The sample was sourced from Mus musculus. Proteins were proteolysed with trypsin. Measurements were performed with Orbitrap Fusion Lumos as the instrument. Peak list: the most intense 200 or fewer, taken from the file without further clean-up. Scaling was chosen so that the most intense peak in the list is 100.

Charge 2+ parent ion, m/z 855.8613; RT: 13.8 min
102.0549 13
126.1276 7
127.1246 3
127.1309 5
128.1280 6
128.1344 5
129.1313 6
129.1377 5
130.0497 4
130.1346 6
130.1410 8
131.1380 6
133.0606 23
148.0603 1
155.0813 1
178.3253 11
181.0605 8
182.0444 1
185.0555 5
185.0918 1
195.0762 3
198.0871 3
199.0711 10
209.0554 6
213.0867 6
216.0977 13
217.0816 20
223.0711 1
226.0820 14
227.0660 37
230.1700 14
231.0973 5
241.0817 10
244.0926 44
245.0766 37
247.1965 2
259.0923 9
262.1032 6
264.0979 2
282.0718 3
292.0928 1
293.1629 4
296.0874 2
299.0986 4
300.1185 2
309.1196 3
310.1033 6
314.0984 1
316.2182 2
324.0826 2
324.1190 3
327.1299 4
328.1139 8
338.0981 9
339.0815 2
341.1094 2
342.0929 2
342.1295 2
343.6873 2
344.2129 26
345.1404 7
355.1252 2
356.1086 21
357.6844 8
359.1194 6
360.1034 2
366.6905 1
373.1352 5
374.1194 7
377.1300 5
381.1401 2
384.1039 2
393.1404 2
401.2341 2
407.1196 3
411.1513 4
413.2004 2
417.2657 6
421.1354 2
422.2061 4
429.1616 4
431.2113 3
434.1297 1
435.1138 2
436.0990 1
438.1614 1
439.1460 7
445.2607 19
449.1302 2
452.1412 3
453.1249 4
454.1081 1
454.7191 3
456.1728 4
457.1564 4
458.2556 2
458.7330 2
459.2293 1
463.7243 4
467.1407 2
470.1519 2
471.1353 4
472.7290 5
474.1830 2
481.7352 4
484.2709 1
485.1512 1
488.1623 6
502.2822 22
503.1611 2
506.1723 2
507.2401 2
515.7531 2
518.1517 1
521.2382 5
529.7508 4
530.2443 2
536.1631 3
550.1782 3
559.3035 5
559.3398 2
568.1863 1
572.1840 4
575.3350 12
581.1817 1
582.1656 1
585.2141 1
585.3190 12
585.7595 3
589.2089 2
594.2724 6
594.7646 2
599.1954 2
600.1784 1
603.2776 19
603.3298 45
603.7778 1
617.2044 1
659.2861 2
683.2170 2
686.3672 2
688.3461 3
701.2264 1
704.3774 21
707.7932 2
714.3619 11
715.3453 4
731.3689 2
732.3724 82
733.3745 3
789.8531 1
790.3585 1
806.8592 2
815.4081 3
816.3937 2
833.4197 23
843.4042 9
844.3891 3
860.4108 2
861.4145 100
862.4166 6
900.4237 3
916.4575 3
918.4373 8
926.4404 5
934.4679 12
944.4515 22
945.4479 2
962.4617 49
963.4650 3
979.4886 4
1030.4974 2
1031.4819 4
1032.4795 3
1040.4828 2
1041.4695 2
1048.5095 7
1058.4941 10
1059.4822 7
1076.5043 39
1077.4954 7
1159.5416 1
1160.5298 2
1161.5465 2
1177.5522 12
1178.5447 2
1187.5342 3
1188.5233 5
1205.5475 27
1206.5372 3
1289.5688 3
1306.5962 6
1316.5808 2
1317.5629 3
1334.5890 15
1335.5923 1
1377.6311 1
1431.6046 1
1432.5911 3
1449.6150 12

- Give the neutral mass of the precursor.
  1709.708 Da = 2 × (m/z − 1.00728).

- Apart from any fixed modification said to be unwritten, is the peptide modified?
  Yes, it bears a TMT 6/10/11-plex tag on the N-terminus.

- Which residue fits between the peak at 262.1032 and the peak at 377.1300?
  The separation is 115.0268, consistent with aspartate (D) at residue mass 115.0269.

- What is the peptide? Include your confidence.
    [+229.1629]-NTGTEETNEEDEN [99%]

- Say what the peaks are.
  y1 = 133.0606; y2 = 262.1032; y3 = 377.1300; y4 = 506.1723; b1 = 344.2129; b2 = 445.2607; b3 = 502.2822; b4 = 603.3298; b5 = 732.3724; b6 = 861.4145; b7 = 962.4617; b8 = 1076.5043; b9 = 1205.5475; b10 = 1334.5890; b11 = 1449.6150; y2-H2O = 244.0926; y2-NH3 = 245.0766; y3-H2O = 359.1194; y3-NH3 = 360.1034; y4-H2O = 488.1623; y5-H2O = 617.2044; b3-H2O = 484.2709; b4-H2O = 585.3190; b5-H2O = 714.3619; b5-NH3 = 715.3453; b6-H2O = 843.4042; b6-NH3 = 844.3891; b7-H2O = 944.4515; b8-H2O = 1058.4941; b8-NH3 = 1059.4822; b9-H2O = 1187.5342; b9-NH3 = 1188.5233; b10-H2O = 1316.5808; b10-NH3 = 1317.5629; b11-H2O = 1431.6046; b11-NH3 = 1432.5911; a1 = 316.2182; a2 = 417.2657; a4 = 575.3350; a5 = 704.3774; a6 = 833.4197; a7 = 934.4679; a8 = 1048.5095; a9 = 1177.5522; a10 = 1306.5962; internal TN-H2O = 198.0871; internal TE-H2O = 213.0867; internal TN = 216.0977; internal TE = 231.0973; internal EE-H2O = 241.0817; internal EE = 259.0923; internal ETN-H2O = 327.1299; internal ETN = 345.1404; internal NEE-H2O = 355.1252; internal EED-H2O = 356.1086; internal NEE = 373.1352; internal EED = 374.1194; internal EETN = 474.1830; internal EEDE = 503.1611; imm. E = 102.0549; intact tag = 230.1700; tag reporter = 126.1276; tag reporter = 127.1246; tag reporter = 127.1309; tag reporter = 128.1280; tag reporter = 128.1344; tag reporter = 129.1313; tag reporter = 129.1377; tag reporter = 130.1346; tag reporter = 130.1410; tag reporter = 131.1380; b5 iso1 = 733.3745; b6 iso1 = 862.4166; b7-H2O iso1 = 945.4479; b7 iso1 = 963.4650; b10 iso1 = 1335.5923

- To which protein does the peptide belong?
  Guanylate cyclase soluble subunit beta-1 (Gucy1b1, O54865), residues 608 to 620.

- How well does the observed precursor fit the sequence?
  The calculated value is m/z 855.8606, and the resulting error is +0.8 ppm.

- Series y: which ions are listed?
  y1, y2, y3 and y4.

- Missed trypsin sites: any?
  Missed sites: 0.